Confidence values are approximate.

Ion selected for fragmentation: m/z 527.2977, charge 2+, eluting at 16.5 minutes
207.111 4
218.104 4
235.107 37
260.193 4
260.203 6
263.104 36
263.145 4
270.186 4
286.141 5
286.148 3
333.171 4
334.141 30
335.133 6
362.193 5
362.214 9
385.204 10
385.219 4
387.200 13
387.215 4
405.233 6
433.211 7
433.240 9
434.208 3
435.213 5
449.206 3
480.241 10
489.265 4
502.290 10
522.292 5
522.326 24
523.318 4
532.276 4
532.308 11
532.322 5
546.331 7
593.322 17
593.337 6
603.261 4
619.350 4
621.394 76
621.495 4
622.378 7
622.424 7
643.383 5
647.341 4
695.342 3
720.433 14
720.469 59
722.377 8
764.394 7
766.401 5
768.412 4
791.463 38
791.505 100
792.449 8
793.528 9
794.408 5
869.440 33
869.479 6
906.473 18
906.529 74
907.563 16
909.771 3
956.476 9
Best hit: FDAVVYVLK
Match confidence: almost certain
Chemical formula: C52H80N10O13; Calculated monoisotopic mass: 1052.5906 Da; Mass error: -9.3 ppm; Bond coverage: 7 of 8; Precursor neutral mass: 1052.581 Da
Fragment assignments: 791.505 y(7), 621.394 y(5), 906.529 y(8), 720.469 y(6), 235.107 a(2), 263.104 b(2), 334.141 b(3), 522.326 y(4), 433.211 b(4), 286.141 int DAV, 794.408 b(7), 260.193 y(2), 532.276 b(5), 695.342 b(6)

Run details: The sample material stems from Oryza sativa. Recorded for this sample: strain: Zhonghua 11; genotype: pAct::DNR1-Flag transgenic; treatment: anti-Flag co-immunoprecipitation of DNR1-Flag; extract: anti-Flag immunoprecipitate, gel band. Proteolytic enzyme: trypsin. These are CID spectra acquired on autoflex.